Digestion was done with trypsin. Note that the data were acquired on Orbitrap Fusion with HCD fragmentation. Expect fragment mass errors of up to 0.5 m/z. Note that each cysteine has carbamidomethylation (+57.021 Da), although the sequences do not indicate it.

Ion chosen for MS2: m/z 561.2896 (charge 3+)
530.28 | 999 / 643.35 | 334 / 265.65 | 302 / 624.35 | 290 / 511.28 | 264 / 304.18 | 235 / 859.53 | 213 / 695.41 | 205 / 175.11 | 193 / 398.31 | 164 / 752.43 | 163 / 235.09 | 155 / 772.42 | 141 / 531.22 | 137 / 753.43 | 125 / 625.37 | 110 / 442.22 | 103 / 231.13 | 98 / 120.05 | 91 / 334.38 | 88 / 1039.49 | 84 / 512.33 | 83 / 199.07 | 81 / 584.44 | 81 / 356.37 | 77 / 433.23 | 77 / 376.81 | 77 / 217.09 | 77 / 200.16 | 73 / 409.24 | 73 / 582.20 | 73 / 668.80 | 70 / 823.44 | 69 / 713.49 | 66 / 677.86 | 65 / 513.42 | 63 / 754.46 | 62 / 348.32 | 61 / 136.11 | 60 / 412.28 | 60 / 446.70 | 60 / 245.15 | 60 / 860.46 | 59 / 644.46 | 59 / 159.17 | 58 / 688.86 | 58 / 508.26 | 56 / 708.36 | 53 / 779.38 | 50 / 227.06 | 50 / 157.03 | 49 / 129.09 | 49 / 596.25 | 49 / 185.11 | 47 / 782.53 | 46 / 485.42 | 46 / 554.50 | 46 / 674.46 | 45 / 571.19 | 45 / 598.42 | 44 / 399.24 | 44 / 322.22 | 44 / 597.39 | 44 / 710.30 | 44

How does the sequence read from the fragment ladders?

The neutral mass is 1680.847 Da for the 3+ precursor at m/z 561.2896.

The y-ion series, read from the C-terminus, with a start of 19.018 (water plus a proton):
y1 175.11: +156.09 = R
y2 304.18: +129.07 = E
y3 433.23: +129.05 = E
y4 530.28: +97.05 = P
y5 643.35: +113.07 = L/I
y6 772.42: +129.07 = E
y7 859.53: +87.11 = S
Intact peptide (MH+) less the final y ion: 822.32 = a gap of unknown composition

b series, N-terminal end first, starting from the mass of a proton (1.007):
b2 235.09: +234.08 = a gap consistent with A + Y, or F + S, or H + P, or M(+15.99) + S
b3 398.31: +163.22 = Y
b4 511.28: +112.97 = L/I
b5 624.35: +113.07 = L/I
b6 695.41: +71.06 = A
b7 823.44: +128.03 = K/Q
b9 1039.49: +216.05 = a gap consistent with D + T, or E + S

Sequence with mass gaps: [234.08 Da]YLLA(K/Q)SELPEER. Leu and Ile weigh the same, so both are written L.

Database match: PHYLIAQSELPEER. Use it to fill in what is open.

234.08 Da is PH, whose residues add up to 234.112.
The whole peptide comes to 1680.847 Da, against 1680.847 measured.

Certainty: 99%
Labelled peaks:
530.28 y4+
643.35 y5+
265.65 y4++
624.35 b5+
511.28 b4+
304.18 y2+
859.53 y7+
695.41 b6+
175.11 y1+
398.31 b3+
235.09 b2+
772.42 y6+
531.22 y4+ isotope
1039.49 b9+
512.33 b4+ isotope
433.23 y3+
823.44 b7+
348.32 b6++
136.11 immonium Y
412.28 b7++
860.46 y7+ isotope
644.46 y5+ isotope
399.24 b3+ isotope
322.22 y5++